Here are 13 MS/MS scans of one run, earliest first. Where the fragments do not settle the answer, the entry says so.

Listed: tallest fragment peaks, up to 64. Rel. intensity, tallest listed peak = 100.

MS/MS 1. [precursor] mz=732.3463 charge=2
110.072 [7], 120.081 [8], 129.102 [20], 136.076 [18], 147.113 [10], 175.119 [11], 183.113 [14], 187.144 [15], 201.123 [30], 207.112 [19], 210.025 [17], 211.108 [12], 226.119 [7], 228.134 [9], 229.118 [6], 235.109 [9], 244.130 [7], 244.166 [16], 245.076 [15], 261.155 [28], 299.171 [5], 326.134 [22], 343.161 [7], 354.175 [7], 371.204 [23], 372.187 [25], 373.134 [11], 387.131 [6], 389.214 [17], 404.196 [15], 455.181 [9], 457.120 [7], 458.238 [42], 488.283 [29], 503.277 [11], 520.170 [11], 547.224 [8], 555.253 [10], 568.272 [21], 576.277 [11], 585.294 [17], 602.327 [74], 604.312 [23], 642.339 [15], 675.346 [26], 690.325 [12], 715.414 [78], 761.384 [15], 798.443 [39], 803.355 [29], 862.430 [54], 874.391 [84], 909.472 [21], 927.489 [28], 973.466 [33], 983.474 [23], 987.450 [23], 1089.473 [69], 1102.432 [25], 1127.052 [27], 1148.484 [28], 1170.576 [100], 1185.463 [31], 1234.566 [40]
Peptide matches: not identified
Precursor neutral mass: 1462.678 Da

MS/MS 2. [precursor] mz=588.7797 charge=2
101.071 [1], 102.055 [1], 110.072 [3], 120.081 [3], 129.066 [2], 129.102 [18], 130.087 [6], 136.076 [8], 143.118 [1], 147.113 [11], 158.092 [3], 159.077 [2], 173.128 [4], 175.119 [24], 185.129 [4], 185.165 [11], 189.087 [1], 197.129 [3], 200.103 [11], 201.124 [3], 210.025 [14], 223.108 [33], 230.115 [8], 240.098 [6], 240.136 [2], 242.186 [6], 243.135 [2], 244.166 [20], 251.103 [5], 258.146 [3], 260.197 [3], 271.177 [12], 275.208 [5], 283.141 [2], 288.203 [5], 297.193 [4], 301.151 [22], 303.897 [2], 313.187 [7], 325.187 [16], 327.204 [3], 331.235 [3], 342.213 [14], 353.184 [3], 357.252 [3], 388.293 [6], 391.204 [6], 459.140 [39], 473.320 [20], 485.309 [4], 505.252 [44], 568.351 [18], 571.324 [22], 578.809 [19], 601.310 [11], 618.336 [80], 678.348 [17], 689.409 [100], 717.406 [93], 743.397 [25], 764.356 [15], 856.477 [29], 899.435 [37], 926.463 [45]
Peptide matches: not identified
Precursor neutral mass: 1175.545 Da

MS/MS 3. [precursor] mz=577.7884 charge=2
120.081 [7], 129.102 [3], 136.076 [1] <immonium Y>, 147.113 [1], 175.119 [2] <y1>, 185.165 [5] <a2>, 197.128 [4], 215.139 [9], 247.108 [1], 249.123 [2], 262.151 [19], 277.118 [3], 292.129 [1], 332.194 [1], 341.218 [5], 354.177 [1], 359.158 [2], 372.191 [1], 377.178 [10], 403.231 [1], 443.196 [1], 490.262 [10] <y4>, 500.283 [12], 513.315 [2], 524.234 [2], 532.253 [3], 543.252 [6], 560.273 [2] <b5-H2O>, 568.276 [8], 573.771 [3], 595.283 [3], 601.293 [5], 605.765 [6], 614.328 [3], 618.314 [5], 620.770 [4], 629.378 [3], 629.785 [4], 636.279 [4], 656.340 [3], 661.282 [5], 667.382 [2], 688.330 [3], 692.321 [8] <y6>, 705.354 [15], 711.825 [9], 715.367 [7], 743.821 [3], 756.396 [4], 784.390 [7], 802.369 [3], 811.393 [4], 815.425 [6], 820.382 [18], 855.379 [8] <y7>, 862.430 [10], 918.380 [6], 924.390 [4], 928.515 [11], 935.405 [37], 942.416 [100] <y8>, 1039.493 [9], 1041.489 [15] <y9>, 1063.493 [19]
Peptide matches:
1. IVSYDSVSER [0.90]
Modified residues: none | Precursor neutral mass: 1153.562 Da
Further peaks fit a co-eluting peptide: QYFTNPAGQK, charge 2, m/z 577.29; its peaks: y1 at 147.113, b2 at 292.129, y3 at 332.194, y4 at 403.231, y5 at 500.283, y6 at 614.328

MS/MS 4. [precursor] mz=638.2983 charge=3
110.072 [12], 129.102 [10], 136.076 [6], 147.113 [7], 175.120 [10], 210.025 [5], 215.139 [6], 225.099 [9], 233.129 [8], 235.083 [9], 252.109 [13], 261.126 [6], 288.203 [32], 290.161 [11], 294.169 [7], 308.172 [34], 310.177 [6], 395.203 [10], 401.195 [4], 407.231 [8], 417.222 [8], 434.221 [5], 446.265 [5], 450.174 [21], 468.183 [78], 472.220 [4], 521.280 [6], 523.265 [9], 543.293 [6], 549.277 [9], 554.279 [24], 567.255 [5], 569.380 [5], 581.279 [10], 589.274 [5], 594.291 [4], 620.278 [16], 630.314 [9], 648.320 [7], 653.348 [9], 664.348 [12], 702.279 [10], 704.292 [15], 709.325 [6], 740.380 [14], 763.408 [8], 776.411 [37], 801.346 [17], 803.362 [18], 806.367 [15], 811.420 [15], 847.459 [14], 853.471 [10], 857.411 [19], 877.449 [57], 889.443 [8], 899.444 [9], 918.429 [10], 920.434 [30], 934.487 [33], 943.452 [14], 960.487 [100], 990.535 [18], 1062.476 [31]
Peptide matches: unknown
Precursor neutral mass: 1911.873 Da

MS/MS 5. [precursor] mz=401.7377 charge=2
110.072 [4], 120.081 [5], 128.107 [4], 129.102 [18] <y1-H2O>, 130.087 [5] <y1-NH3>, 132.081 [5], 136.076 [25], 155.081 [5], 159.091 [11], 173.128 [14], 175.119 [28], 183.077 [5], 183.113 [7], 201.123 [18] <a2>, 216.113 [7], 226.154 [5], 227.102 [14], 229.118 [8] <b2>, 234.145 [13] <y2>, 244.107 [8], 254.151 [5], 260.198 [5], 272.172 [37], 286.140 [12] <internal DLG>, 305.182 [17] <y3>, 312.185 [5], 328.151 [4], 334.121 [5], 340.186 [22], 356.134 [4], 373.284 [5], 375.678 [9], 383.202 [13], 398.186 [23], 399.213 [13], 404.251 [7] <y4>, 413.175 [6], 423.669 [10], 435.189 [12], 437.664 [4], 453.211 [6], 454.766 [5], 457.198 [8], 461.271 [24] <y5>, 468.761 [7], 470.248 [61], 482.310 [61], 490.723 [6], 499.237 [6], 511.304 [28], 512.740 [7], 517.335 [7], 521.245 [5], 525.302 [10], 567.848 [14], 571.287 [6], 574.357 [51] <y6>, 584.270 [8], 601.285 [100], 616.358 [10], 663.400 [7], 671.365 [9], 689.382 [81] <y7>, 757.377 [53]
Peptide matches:
1. LDLGVASK [0.98]
Modified residues: none | Precursor neutral mass: 801.461 Da

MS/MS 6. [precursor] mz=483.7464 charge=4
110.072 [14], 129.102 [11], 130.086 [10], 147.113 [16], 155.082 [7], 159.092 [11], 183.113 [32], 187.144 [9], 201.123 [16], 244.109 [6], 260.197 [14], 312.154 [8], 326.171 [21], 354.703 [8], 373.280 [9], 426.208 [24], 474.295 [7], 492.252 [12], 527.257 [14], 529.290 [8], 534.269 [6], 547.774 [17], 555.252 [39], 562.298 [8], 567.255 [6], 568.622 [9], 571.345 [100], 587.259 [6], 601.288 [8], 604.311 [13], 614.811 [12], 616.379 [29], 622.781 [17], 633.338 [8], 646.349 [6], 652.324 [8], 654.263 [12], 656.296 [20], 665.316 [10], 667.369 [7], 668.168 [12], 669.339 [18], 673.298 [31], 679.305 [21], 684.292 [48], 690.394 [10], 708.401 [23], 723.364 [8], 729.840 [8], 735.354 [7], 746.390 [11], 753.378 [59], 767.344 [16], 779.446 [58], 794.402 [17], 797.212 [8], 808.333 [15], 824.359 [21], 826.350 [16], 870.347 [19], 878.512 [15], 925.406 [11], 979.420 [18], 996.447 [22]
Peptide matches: unassigned
Precursor neutral mass: 1930.956 Da

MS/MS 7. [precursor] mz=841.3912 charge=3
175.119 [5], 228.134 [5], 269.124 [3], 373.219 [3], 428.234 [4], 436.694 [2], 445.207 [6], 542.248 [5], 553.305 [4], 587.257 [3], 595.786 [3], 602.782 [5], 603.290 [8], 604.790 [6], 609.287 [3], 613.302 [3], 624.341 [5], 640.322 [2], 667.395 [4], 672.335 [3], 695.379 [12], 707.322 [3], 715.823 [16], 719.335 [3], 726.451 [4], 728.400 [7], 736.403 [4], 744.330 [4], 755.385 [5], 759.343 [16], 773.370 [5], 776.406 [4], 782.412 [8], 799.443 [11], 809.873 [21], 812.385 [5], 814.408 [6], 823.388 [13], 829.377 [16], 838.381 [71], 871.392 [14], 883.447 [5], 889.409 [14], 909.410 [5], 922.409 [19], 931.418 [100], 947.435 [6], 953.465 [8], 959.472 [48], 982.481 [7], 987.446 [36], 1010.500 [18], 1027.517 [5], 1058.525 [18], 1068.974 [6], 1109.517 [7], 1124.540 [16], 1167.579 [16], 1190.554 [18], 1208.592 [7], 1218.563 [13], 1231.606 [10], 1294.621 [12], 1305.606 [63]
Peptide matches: unidentified
Precursor neutral mass: 2521.152 Da

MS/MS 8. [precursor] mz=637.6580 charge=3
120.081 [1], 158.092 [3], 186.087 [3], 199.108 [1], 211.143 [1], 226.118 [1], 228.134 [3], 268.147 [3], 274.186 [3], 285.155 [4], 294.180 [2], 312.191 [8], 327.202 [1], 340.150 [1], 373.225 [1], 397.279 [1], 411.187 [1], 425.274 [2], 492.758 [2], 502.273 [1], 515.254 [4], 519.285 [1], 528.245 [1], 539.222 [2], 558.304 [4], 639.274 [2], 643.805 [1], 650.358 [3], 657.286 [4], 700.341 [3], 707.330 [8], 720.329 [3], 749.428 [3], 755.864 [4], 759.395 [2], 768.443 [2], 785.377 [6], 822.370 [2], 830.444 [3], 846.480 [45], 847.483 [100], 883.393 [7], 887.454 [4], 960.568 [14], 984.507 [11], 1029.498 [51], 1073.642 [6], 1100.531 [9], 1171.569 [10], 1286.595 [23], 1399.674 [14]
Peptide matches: not identified
Precursor neutral mass: 1909.952 Da

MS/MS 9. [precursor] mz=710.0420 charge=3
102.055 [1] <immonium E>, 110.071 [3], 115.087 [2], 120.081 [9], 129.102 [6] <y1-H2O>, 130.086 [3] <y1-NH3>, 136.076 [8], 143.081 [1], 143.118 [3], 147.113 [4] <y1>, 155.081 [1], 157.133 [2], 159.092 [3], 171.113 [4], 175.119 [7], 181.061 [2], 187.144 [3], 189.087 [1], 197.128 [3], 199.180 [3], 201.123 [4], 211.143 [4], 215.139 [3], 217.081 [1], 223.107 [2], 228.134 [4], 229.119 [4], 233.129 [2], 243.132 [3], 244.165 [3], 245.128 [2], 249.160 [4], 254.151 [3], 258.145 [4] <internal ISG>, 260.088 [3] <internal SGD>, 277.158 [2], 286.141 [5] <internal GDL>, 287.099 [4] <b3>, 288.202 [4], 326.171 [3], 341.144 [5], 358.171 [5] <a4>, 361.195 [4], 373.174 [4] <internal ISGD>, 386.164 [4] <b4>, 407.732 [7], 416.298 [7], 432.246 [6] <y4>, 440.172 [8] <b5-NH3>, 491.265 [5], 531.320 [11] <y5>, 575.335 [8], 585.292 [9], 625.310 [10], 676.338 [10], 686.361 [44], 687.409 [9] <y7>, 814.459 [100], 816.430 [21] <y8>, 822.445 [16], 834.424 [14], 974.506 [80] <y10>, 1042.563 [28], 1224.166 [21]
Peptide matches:
1. GDNVAVISGDLISAEGVVEGVK [0.70]
2. other [0.30]
Precursor neutral mass: 2127.104 Da

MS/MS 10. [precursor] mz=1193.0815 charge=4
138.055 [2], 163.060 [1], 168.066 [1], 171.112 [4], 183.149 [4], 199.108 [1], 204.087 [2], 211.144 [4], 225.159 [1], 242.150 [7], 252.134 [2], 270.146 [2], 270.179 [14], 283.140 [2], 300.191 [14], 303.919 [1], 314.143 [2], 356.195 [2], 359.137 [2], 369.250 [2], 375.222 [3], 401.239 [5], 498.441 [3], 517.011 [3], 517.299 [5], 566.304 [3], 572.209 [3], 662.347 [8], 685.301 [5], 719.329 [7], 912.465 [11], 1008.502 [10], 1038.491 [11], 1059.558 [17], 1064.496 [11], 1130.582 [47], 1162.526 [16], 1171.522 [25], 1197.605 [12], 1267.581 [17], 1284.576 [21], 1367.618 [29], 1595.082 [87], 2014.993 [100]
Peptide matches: no reliable match
Precursor neutral mass: 4768.297 Da

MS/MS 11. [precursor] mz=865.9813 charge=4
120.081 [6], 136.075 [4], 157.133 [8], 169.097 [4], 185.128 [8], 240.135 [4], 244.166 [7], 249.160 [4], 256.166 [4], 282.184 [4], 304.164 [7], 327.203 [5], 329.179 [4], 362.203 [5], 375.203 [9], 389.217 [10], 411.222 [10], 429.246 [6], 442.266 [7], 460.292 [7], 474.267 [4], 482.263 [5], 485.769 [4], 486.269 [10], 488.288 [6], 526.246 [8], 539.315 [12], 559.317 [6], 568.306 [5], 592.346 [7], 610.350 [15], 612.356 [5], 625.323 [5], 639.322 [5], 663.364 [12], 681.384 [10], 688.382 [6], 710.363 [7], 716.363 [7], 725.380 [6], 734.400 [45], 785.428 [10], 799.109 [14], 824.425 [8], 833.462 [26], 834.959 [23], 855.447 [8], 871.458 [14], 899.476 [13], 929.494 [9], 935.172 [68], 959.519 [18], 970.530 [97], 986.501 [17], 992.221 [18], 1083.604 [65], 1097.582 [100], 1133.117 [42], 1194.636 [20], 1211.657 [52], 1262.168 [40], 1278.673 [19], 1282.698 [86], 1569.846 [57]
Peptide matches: none found
Precursor neutral mass: 3459.896 Da

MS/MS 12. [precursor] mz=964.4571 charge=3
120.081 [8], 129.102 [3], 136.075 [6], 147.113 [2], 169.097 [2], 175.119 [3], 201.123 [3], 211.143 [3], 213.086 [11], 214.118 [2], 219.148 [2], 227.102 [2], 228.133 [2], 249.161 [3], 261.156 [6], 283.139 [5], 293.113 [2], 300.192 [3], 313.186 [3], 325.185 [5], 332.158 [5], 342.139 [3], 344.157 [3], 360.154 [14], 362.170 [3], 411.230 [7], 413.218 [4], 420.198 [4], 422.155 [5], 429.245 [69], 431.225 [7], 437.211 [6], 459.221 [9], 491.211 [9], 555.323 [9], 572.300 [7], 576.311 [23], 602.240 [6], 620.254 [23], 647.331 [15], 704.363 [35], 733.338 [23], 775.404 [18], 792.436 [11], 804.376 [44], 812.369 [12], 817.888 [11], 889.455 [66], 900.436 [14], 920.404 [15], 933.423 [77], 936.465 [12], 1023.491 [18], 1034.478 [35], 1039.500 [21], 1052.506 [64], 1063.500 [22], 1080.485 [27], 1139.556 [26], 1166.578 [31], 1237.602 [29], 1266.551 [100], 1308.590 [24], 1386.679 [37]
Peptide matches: no reliable match
Precursor neutral mass: 2890.349 Da

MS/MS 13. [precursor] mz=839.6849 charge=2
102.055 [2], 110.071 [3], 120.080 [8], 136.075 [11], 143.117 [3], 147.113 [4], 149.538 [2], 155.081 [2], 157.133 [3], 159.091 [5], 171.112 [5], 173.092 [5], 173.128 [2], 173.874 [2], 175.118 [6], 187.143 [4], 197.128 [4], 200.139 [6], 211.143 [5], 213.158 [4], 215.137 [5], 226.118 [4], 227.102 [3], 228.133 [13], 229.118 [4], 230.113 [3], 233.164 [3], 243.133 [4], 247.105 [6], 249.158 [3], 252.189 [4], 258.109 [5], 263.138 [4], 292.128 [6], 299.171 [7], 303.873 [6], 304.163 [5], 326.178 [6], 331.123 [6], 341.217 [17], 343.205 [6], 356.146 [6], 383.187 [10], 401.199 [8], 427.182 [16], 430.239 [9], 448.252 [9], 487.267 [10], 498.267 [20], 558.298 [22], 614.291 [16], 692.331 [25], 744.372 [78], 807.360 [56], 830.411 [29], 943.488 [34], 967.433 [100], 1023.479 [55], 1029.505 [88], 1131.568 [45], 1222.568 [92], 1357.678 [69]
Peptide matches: no confident match
Precursor neutral mass: 1677.355 Da

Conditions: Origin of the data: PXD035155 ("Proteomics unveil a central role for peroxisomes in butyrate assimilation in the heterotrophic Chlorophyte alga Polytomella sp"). Origin (species): Polytomella sp. SAG 198.80. Sample conditions: strain: SAG 198.80; material: cells; medium: HBP medium with butyrate (1 gC/L); time: exponential growth phase. Enzyme: trypsin. MS instrument: Q Exactive HF.